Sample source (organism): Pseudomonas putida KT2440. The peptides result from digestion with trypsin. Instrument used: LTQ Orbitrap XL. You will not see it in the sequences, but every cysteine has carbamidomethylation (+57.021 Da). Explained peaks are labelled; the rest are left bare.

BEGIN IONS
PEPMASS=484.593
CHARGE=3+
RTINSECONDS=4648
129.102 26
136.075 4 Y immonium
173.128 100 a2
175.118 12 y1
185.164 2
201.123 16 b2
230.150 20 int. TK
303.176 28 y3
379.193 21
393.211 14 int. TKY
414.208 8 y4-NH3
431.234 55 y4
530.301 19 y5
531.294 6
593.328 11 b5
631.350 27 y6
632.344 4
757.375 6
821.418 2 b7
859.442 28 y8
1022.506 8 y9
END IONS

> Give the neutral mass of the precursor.
Evaluating 3 × (m/z − 1.00728) gives 1450.757 Da.

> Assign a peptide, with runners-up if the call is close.
SITKYPMTVQGAR (confidence 99%)